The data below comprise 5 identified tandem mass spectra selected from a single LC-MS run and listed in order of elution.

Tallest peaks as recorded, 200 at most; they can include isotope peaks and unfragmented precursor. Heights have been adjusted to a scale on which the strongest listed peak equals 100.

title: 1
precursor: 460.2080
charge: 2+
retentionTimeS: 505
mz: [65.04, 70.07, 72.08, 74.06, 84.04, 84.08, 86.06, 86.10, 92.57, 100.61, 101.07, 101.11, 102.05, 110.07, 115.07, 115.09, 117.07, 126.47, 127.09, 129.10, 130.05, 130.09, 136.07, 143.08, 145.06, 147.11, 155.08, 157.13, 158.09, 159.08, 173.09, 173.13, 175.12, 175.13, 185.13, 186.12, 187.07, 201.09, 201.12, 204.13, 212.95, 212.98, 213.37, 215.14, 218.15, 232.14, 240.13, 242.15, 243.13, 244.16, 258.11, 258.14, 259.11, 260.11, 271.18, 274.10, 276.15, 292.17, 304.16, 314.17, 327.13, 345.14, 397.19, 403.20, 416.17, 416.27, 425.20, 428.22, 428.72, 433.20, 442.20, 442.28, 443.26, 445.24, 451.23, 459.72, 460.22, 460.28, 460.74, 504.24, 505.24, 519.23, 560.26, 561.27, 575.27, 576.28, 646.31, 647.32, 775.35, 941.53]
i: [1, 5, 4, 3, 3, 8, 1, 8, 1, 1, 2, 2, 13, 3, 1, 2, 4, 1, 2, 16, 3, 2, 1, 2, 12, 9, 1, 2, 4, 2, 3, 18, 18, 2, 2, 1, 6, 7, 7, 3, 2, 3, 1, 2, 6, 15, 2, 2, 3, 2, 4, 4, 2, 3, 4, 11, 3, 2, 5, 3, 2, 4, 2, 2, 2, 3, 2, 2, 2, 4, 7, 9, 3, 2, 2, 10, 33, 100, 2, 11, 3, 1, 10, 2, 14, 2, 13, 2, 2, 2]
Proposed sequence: SGEAAAEER 0.99
Peak labels:
- 175.12: y1
- 304.16: y2
- 433.20: y3
- 504.24: y4
- 575.27: y5
- 646.31: y6
- 775.35: y7
- 145.06: b2
- 274.10: b3
- 345.14: b4
- 416.17: b5
- 158.09: y1-17
- 327.13: b4-18
- 117.07: a2
- 258.11: internal-GEA
- 84.04: Imm-E-18
- 102.05: Imm-E
- 259.11: internal-GEA 13C
- 505.24: y4 13C
- 576.28: y5 13C
- 647.32: y6 13C

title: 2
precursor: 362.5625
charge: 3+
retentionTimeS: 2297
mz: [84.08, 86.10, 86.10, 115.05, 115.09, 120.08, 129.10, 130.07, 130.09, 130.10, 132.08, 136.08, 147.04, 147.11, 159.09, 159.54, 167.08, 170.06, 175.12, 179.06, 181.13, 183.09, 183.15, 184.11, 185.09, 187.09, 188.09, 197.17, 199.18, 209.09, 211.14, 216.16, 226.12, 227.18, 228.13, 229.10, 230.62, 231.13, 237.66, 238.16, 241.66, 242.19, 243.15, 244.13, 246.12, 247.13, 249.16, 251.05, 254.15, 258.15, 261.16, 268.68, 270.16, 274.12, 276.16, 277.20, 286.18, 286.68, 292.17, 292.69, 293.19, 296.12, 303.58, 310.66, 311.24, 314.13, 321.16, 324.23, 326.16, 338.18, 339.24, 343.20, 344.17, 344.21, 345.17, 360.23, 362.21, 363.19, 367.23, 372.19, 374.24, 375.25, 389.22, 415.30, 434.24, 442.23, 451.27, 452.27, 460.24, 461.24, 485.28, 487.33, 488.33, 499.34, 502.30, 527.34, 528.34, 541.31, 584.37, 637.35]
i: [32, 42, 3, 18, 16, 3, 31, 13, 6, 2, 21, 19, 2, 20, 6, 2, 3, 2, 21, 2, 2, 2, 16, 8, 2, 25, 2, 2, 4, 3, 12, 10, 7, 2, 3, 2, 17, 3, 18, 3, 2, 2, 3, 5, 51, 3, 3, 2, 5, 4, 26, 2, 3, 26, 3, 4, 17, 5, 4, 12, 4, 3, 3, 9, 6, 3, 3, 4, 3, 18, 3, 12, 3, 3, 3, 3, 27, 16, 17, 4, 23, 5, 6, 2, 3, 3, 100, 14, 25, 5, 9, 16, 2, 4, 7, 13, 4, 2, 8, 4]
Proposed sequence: YKPLPLINK 0.99
Peak labels:
- 147.11: y1
- 261.16: y2
- 374.24: y3
- 487.33: y4
- 584.37: y5
- 292.69: y5^2
- 292.17: b2
- 389.22: b3
- 502.30: b4
- 129.10: y1-18
- 130.09: y1-17
- 244.13: y2-17
- 372.19: b3-17
- 485.28: b4-17
- 243.15: b4-17^2
- 324.23: internal-LPL
- 339.24: internal-KPL
- 84.08: Imm-K-17
- 86.10: Imm-L/I
- 136.08: Imm-Y
- 293.19: y5^2 13C
- 375.25: y3 13C
- 488.33: y4 13C

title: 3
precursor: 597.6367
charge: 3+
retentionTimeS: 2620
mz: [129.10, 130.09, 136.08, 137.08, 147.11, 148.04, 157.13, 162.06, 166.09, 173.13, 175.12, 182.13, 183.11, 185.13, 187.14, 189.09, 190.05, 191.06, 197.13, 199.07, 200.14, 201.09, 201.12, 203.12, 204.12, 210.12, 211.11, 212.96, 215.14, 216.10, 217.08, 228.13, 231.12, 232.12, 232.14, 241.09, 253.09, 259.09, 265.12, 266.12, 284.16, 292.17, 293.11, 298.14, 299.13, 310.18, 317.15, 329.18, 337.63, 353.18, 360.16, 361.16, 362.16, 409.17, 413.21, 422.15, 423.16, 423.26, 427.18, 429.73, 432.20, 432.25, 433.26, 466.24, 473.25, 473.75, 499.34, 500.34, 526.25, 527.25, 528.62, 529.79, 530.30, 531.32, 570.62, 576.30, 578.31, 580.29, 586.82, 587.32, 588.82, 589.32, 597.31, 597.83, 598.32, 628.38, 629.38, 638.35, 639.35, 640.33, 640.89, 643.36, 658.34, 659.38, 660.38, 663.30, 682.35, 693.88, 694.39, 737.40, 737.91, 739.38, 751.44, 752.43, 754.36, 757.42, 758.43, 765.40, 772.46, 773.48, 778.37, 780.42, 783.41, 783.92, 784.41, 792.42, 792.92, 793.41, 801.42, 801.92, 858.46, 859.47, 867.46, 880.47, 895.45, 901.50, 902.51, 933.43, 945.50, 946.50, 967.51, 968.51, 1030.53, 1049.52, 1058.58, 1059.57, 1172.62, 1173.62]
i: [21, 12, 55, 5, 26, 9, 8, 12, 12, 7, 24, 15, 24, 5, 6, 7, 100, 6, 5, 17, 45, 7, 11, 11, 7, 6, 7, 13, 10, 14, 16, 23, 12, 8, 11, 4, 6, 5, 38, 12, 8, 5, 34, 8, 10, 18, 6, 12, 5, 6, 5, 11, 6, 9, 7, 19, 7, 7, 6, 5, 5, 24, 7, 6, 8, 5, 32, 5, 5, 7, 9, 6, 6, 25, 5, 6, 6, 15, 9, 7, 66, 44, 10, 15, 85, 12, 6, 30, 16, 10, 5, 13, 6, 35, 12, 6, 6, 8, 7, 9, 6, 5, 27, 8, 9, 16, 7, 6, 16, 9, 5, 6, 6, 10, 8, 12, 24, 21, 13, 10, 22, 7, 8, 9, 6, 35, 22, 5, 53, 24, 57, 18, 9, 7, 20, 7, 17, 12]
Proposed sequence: [+42.0106]-M[+15.9949]QSTLNLSTEEPVKR 0.99
Peak labels:
- 175.12: y1
- 499.34: y4
- 628.38: y5
- 757.42: y6
- 858.46: y7
- 429.73: y7^2
- 945.50: y8
- 473.25: y8^2
- 1058.58: y9
- 529.79: y9^2
- 1172.62: y10
- 586.82: y10^2
- 643.36: y11^2
- 693.88: y12^2
- 737.40: y13^2
- 801.42: y14^2
- 190.05: b1
- 933.43: b8
- 578.31: y10-17^2
- 792.42: y14-18^2
- 162.06: a1
- 576.30: prec-64^3
- 299.13: internal-QST-18
- 317.15: internal-QST
- 329.18: internal-TLN
- 191.06: b1 13C
- 473.75: y8^2 13C
- 500.34: y4 13C
- 530.30: y9^2 13C
- 587.32: y10^2 13C
- 629.38: y5 13C
- 801.92: y14^2 13C
- 946.50: y8 13C
- 1173.62: y10 13C
Further peaks fit a co-eluting peptide: YEELQVTVGR, charge 2, m/z 597.31; its peaks: y2 232.14, b2 293.11, b3 422.15, y4 432.25, y5 531.32, y6 659.38, b5 663.30, y7 772.46

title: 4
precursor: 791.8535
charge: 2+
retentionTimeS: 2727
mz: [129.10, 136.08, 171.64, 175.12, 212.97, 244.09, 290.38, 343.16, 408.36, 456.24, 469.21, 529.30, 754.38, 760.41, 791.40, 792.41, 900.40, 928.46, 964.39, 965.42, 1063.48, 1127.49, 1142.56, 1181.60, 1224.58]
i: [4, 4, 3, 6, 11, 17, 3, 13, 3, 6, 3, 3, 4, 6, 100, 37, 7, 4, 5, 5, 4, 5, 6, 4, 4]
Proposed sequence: DQVIYPDSVEDM[+15.9949]R 0.90
Peak labels:
- 175.12: y1
- 964.39: y8
- 244.09: b2
- 343.16: b3
- 456.24: b4
- 900.40: b8-18
- 136.08: Imm-Y

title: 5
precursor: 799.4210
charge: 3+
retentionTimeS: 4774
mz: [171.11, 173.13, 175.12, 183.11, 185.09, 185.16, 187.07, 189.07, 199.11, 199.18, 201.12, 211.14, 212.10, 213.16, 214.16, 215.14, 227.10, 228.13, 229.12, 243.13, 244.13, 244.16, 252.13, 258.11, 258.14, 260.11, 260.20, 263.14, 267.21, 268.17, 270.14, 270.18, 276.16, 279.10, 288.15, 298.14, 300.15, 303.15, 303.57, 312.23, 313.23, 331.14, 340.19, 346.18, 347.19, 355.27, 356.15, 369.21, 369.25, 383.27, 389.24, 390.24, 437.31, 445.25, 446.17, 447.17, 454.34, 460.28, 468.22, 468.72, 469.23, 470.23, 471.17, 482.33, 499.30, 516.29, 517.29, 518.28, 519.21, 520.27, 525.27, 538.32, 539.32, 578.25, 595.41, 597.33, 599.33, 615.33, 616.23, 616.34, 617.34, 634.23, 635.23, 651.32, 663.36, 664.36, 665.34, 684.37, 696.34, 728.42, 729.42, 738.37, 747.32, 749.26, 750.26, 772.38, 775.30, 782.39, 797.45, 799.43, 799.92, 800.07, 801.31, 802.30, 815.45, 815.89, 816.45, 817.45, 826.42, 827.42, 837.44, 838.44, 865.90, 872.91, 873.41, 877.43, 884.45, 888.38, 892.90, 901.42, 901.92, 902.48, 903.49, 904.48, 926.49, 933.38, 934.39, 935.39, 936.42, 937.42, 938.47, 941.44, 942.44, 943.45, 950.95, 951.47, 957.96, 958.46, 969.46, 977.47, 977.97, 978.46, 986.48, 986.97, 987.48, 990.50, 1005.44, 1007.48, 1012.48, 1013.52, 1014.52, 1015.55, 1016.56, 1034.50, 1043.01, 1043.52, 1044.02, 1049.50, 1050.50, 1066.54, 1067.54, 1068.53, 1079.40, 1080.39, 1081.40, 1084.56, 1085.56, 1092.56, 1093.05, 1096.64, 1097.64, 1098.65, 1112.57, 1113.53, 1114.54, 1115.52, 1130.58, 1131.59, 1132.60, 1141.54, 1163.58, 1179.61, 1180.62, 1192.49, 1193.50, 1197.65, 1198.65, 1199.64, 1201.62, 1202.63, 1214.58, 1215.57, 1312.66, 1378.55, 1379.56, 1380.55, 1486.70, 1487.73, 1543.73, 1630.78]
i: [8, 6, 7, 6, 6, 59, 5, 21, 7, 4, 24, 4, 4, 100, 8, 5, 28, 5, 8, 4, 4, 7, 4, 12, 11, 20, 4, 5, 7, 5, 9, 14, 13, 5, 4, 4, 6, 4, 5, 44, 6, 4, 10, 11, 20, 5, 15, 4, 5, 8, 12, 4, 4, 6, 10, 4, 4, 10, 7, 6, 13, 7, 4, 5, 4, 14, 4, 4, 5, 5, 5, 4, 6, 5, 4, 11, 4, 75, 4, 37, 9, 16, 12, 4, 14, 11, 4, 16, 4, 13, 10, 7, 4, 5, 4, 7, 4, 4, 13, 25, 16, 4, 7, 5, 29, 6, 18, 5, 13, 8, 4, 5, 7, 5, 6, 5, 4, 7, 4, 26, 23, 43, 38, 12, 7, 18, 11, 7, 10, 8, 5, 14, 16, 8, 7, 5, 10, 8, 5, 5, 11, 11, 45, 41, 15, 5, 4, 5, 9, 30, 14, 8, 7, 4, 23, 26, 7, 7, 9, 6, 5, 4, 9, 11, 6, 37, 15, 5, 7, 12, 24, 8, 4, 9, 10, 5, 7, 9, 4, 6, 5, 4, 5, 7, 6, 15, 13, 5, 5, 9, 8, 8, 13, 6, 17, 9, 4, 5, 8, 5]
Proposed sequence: VLVIGLGNSGC[+71.0371]DIASELSHIAEK 0.99
Peak labels:
- 276.16: y2
- 347.19: y3
- 460.28: y4
- 597.33: y5
- 684.37: y6
- 797.45: y7
- 926.49: y8
- 1013.52: y9
- 1197.65: y11
- 599.33: y11^2
- 1312.66: y12
- 1486.70: y13
- 1543.73: y14
- 772.38: y14^2
- 1630.78: y15
- 815.89: y15^2
- 872.91: y16^2
- 901.42: y17^2
- 957.96: y18^2
- 986.48: y19^2
- 1043.01: y20^2
- 1092.56: y21^2
- 213.16: b2
- 312.23: b3
- 482.33: b5
- 595.41: b6
- 1084.56: b11
- 258.14: y2-18
- 1066.54: y10-18
- 1180.62: y11-17
- 892.90: y17-17^2
- 977.47: y19-18^2
- 977.97: y19-17^2
- 1034.50: y20-17^2
- 185.16: a2
- 454.34: a5
- 228.13: internal-GLG
- 270.18: internal-VIG
- 300.15: internal-DIA
- 383.27: internal-LVIG
- 214.16: b2 13C
- 313.23: b3 13C
- 873.41: y16^2 13C
- 901.92: y17^2 13C
- 958.46: y18^2 13C
- 978.46: y19-17^2 13C
- 986.97: y19^2 13C
- 987.48: y19^2 13C2
- 1014.52: y9 13C
- 1043.52: y20^2 13C
- 1044.02: y20^2 13C2
- 1067.54: y10-18 13C
- 1085.56: b11 13C
- 1198.65: y11 13C

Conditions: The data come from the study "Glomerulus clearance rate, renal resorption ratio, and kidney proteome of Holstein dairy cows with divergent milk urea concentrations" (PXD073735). Sample origin: Bos taurus. Sample conditions: strain: German Holstein; material: kidney cortex and medulla; medium: total mixed ration, 15% crude protein. Proteins were proteolysed with trypsin. Spectra from Q Exactive HF.